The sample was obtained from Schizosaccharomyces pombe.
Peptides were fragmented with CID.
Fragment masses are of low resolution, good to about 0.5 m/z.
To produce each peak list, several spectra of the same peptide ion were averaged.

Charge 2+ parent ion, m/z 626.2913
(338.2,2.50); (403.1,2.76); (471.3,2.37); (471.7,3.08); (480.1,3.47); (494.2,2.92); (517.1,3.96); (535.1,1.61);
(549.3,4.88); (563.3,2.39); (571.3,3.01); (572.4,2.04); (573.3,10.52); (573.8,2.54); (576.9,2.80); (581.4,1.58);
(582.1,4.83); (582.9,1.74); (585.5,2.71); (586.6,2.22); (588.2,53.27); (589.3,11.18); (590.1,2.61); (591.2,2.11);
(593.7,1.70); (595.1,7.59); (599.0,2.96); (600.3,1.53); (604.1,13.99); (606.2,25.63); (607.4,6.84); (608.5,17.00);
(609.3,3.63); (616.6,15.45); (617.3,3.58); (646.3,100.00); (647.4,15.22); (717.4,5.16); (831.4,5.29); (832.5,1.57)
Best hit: EYQNAPPNYR [99%]
Chemical formula: C55H78N16O18
Intensity explained: 65%
Bonds covered: 5 of 9
Protein match: Chromatin modification-related protein eaf3 (alp13, O13953)
Protein's organism: Schizosaccharomyces pombe
Residues whose order the peaks leave open: E1-Q3, P7-N8, Y9-R10
Matched peaks: 338.2 = y2; 549.3 = y4; 646.3 = y5; 717.4 = y6; 831.4 = y7; 606.2 = b5; 403.1 = b3-H2O; 517.1 = b4-H2O; 588.2 = b5-H2O; 617.3 = precursor-H2O^2; 589.3 = b5-H2O isotope; 647.4 = y5 isotope; 832.5 = y7 isotope